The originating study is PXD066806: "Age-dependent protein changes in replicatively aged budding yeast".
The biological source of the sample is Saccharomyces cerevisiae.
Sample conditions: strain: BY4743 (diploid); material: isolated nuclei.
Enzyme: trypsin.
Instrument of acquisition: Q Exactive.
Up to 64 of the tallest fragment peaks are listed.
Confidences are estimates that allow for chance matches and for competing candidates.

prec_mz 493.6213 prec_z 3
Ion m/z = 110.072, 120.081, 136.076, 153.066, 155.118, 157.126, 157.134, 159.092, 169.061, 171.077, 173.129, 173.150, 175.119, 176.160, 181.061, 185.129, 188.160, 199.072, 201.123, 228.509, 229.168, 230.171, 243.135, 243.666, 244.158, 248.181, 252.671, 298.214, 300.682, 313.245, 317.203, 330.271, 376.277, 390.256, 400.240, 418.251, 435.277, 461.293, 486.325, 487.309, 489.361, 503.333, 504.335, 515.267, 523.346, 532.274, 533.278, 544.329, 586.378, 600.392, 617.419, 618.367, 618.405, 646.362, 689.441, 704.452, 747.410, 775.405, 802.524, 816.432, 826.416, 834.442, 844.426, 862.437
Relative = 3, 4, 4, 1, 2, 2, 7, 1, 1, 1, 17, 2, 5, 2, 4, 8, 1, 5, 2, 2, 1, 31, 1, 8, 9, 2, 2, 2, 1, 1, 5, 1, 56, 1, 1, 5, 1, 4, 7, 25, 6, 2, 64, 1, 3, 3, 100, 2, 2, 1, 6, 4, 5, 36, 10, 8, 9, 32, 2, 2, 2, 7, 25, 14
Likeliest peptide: (tmt)-STDLESIQK(tmt) 99%
Mods: a TMT 6/10/11-plex tag on the N-terminus and a TMT 6/10/11-plex tag on K9; Chemical formula: C58[13C]8H113N13[15N]2O22; Bond coverage: 8 of 8; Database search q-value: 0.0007; Order not shown by the fragments: none
Interpreted peaks: 173.129 SI-CO internal | 201.123 SI internal | 230.171 whole tag | 243.135 LE internal | 244.158 y2-NH3^2 | 252.671 y2^2 | 317.203 b1 | 376.277 y1 | 390.256 a2 | 400.240 b2-H2O | 418.251 b2 | 486.325 y2-H2O | 487.309 y2-NH3 | 504.335 y2 | 515.267 b3-H2O | 533.278 b3 | 600.392 y3-NH3 | 617.419 y3 | 618.367 a4 | 646.362 b4 | 704.452 y4 | 747.410 a5 | 775.405 b5 | 834.442 a6 | 844.426 b6-H2O | 862.437 b6